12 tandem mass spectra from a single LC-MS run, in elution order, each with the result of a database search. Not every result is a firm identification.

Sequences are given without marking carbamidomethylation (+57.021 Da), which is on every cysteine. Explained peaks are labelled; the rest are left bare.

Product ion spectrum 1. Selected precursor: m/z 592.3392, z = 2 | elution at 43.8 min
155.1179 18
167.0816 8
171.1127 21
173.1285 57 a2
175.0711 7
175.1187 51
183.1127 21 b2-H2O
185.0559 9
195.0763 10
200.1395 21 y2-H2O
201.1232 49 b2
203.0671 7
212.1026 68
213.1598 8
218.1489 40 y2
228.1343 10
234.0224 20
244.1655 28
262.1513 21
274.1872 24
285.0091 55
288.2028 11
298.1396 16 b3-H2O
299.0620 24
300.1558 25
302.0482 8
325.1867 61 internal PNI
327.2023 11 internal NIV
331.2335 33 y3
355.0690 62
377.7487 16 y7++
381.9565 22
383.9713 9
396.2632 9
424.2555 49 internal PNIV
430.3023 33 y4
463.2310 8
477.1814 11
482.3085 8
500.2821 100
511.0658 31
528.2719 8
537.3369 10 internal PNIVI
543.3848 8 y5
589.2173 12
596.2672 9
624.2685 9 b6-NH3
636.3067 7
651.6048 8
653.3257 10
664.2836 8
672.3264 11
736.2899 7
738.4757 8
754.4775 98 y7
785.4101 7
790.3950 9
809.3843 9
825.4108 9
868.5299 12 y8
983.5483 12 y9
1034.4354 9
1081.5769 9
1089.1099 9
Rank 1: LSDNPNIVIAK
Probability correct: 99%
Other possibilities: nothing close
Explained intensity: 40%
Backbone bonds with an ion: 7 of 10
Residues whose order the peaks leave open: L1-S2, P5-N6, A10-K11

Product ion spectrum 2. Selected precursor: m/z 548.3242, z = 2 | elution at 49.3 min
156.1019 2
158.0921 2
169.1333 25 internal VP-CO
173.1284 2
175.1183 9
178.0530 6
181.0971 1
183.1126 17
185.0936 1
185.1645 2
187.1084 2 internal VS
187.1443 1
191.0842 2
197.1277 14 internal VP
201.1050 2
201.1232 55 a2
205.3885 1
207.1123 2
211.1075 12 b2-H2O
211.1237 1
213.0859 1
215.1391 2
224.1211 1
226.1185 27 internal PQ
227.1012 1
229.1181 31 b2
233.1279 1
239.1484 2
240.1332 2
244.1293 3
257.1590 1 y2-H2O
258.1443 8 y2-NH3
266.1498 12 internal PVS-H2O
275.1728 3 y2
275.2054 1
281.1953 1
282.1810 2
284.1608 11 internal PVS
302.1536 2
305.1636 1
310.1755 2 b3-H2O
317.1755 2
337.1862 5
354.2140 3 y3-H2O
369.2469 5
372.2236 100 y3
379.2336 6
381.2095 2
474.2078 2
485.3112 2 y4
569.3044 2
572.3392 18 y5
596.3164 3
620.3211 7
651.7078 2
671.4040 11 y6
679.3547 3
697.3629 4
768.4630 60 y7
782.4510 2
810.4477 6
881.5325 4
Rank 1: EVVPVSIPQK
Probability correct: 99%
Other possibilities: nothing close
Explained intensity: 76%
Backbone bonds with an ion: 7 of 9
Residues whose order the peaks leave open: E1-V2, Q9-K10

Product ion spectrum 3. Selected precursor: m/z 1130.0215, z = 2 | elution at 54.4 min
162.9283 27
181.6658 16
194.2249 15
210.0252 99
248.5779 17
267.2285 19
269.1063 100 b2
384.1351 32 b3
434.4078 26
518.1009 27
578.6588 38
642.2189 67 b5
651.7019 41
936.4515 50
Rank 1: MHDEEIQDVQVSVQSQQMK
Probability correct: 60%
Other possibilities: nothing close

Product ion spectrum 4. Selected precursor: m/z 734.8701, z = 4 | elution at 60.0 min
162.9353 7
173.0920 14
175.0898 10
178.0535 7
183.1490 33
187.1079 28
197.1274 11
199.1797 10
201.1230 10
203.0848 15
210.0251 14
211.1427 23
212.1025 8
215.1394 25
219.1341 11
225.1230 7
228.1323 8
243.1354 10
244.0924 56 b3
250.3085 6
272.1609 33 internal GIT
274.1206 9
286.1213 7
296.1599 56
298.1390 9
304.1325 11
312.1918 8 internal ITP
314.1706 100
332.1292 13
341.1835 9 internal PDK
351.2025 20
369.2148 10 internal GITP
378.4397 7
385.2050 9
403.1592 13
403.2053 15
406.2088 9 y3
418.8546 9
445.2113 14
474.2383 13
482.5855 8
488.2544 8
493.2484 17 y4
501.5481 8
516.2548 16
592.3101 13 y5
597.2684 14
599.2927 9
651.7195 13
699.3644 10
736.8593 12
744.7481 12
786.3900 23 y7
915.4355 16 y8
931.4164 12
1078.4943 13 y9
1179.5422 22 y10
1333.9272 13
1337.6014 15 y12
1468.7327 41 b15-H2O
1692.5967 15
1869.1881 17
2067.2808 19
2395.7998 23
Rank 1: GADVNAPDKHGITPLLSATYEGHVSCVK
Probability correct: 90%
Other possibilities: nothing close
Explained intensity: 27%
Backbone bonds with an ion: 9 of 27
Residues whose order the peaks leave open: G1-D3, V4-L16, S17-A18, G22-H23, C26-K28

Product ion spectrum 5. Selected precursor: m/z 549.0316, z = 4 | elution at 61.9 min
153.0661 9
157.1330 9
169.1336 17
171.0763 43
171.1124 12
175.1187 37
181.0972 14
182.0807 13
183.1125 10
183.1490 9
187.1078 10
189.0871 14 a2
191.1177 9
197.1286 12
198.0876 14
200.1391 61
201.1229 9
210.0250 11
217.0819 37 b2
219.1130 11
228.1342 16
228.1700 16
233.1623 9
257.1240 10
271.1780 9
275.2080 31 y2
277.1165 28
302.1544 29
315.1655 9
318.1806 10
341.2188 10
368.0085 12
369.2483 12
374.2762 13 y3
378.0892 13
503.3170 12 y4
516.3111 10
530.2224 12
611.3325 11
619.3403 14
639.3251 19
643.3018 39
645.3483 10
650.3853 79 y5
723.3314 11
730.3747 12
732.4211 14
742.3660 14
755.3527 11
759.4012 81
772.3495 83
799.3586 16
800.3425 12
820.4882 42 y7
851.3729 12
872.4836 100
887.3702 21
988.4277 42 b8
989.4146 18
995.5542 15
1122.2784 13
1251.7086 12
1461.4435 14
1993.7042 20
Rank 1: TDELREEDVGTGAGLFEVKK
Probability correct: 90%
Other possibilities: nothing close
Explained intensity: 20%
Backbone bonds with an ion: 7 of 19
Residues whose order the peaks leave open: T1-D2, E3-D8, V9-A13, G14-L15

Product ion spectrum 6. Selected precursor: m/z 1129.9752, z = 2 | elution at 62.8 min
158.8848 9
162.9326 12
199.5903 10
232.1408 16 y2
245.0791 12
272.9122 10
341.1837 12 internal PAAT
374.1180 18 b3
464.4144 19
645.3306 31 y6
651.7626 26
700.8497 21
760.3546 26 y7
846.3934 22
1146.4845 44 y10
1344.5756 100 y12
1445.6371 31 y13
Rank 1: (ac)-SEDSNPAATPTPCEDIQGDGR
Probability correct: 90%
Other possibilities: nothing close
Explained intensity: 66%
Backbone bonds with an ion: 7 of 20
Residues whose order the peaks leave open: S1-D3, S4-A8, P10-T11, P12-E14, I16-D19, G20-R21

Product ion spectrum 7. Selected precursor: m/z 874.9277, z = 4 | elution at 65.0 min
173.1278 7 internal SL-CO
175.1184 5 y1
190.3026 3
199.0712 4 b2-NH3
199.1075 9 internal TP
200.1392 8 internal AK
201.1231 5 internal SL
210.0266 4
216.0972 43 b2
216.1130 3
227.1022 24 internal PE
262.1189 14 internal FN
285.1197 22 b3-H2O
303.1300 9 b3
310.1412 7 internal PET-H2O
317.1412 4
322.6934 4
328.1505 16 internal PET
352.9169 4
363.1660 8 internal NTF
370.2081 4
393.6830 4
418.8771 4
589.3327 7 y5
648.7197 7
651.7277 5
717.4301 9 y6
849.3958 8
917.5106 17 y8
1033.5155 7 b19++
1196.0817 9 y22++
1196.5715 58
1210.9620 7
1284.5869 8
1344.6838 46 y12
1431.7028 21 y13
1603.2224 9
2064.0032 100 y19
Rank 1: SQSLTNTFNIPETPAAQHQSPSQDEAKAETIR
Probability correct: 90%
Other possibilities: nothing close
Explained intensity: 75%
Backbone bonds with an ion: 10 of 31
Residues whose order the peaks leave open: S1-Q2, L4-I10, P11-T13, P14-Q19, P21-D24, E25-A26, A28-I31

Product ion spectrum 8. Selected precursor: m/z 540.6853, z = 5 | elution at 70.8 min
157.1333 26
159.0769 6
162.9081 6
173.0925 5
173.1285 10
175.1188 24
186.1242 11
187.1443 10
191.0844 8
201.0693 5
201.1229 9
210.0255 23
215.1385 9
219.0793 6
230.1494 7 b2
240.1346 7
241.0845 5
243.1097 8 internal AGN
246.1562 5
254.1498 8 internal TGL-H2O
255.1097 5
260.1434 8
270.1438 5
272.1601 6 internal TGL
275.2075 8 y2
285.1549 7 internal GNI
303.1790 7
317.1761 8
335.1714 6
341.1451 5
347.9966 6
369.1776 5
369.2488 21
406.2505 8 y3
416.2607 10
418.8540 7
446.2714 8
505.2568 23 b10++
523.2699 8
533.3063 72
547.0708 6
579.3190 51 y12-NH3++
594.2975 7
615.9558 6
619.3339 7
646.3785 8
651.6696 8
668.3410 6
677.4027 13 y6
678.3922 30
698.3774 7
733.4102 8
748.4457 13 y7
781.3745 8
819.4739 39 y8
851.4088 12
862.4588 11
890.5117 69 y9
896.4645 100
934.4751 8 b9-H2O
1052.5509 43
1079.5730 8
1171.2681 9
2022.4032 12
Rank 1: TKEQASHLGGAVMSGAGNIAAATGLMKK
Probability correct: 90%
Other possibilities: nothing close
Explained intensity: 29%
Backbone bonds with an ion: 8 of 27
Residues whose order the peaks leave open: T1-K2, E3-G10, A11-I19, T23-L25

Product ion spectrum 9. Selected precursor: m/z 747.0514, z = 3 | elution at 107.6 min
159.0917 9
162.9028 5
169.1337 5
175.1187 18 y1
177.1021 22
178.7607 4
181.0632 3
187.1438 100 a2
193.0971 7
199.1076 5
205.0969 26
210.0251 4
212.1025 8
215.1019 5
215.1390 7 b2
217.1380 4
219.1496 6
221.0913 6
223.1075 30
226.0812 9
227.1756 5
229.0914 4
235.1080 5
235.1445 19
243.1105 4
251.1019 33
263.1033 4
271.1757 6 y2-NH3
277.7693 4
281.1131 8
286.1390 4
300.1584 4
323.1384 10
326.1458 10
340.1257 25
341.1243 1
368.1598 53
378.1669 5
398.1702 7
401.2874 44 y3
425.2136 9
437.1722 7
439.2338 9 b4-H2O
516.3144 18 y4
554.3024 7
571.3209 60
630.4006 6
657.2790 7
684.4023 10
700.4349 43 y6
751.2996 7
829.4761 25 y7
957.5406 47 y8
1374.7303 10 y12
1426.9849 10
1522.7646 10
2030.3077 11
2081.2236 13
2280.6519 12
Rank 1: TIQNNFFDSSKQEAIDILR
Probability correct: 90%
Other possibilities: nothing close
Explained intensity: 38%
Backbone bonds with an ion: 8 of 18
Residues whose order the peaks leave open: T1-I2, Q3-F7, D8-K11, A14-I15

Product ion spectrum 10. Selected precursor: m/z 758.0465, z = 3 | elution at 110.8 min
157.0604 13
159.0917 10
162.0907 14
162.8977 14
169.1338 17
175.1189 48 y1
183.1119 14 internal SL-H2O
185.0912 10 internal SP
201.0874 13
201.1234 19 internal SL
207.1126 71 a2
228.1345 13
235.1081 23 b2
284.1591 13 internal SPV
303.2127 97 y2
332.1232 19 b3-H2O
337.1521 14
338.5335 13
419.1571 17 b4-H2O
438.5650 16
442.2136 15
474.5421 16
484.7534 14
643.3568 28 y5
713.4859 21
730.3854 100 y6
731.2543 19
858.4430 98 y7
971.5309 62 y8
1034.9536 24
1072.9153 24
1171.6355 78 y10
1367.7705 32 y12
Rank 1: FSDSFFSSPVSLIQSPQDKR
Probability correct: 90%
Other possibilities: nothing close
Explained intensity: 73%
Backbone bonds with an ion: 9 of 19
Residues whose order the peaks leave open: F1-S2, D3-S8, P9-V10, S11-L12, P16-D18

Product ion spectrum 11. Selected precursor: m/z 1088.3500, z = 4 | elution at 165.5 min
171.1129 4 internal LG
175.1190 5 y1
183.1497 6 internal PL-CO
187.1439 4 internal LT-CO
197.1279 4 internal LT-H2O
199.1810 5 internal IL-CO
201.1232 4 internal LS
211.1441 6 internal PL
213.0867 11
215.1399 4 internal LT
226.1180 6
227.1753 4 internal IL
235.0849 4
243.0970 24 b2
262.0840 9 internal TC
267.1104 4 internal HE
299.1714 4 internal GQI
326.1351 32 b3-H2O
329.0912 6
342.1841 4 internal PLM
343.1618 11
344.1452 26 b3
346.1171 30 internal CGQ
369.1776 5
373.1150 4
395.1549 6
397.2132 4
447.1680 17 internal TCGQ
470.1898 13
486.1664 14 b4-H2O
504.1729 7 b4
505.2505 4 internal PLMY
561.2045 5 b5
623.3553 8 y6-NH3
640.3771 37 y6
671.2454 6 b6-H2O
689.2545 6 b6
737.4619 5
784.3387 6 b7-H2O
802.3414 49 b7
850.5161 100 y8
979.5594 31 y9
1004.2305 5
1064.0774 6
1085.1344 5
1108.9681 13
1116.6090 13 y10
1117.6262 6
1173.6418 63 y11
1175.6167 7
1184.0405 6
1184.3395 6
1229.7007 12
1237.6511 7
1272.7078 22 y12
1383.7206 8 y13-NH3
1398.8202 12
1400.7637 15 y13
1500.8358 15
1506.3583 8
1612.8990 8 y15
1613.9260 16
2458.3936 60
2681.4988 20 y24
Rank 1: (ac)-AETCGQILLGSGLTILSHPLMYIKVLVQVGHEPLPPTLGR
Probability correct: 90%
Other possibilities: nothing close
Explained intensity: 70%
Backbone bonds with an ion: 16 of 39
Residues whose order the peaks leave open: A1-E2, L8-L16, S17-V25, L26-V27, P33-L34, P35-G39

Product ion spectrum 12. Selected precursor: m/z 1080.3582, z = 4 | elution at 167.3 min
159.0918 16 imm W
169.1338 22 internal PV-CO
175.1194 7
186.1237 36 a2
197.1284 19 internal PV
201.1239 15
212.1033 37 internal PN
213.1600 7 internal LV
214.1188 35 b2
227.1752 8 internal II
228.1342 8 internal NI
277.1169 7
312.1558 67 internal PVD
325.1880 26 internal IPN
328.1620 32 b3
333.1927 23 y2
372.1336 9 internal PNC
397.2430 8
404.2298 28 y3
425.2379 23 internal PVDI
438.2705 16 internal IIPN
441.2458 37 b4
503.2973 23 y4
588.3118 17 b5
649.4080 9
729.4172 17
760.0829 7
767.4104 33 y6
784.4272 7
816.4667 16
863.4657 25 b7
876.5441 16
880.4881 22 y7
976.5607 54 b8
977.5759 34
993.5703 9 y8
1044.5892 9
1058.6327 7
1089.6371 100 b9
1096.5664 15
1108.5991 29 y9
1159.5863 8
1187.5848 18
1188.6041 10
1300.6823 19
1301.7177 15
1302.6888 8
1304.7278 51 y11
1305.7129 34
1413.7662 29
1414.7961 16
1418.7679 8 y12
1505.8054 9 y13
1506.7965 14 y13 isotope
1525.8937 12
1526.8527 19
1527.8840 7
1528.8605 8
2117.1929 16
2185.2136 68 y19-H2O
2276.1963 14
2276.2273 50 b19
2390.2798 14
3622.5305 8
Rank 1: NVNIFKFIIPNIIKYSPNCILLVVSNPVDILTYVAWK
Probability correct: 99%
Other possibilities: nothing close
Explained intensity: 69%
Backbone bonds with an ion: 18 of 36
Residues whose order the peaks leave open: N1-V2, K6-F7, P10-C19, I20-V24, P27-V28, T32-Y33, W36-K37

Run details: Experimental condition: organism: Carassius carassius. Protease used: trypsin. The peptides were measured on Q Exactive.